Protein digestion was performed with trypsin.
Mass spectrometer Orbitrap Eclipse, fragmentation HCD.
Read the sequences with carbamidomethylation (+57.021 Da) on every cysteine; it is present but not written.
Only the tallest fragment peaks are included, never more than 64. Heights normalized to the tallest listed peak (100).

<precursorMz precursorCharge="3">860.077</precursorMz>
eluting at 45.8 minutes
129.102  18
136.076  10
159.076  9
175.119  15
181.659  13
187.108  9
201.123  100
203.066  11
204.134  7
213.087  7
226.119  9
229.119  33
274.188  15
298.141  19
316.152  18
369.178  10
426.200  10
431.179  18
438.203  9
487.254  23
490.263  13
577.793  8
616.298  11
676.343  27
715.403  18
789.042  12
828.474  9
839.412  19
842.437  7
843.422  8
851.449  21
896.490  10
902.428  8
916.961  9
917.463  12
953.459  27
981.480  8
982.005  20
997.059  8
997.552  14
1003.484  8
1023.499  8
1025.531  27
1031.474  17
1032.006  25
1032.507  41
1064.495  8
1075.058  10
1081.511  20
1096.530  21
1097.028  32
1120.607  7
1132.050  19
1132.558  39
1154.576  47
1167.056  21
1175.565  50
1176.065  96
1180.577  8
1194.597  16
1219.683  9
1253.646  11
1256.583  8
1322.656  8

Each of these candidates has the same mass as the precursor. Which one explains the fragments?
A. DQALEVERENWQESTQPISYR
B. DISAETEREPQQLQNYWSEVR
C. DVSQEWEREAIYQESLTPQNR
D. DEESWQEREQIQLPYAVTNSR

B

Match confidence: secure, 99%
What each peak is:
a2: 201.123
y19^2 isotope: 1176.065
y19^2: 1175.565
y16^2 isotope: 1032.507
y18^2 isotope: 1132.558
b2: 229.119
y17^2 isotope: 1097.028
y7: 953.459
y5: 676.343
y16^2: 1032.006
y17^2: 1096.530
y19-NH3^2: 1167.056
y8: 1081.511
y6: 839.412
y18^2: 1132.050
b3-H2O: 298.141
b3: 316.152
int AETE: 431.179
b9: 1031.474
y9: 1194.597
y2: 274.188
y1: 175.119
y4: 490.263
y14^2 isotope: 917.463
b4-H2O: 369.178
imm(Y): 136.076
y14^2: 916.961
int SA: 159.076
int PQ: 226.119
y8-NH3: 1064.495
b8: 902.428
b11: 1256.583
y15^2: 981.480
y16-NH3^2: 1023.499
y10: 1322.656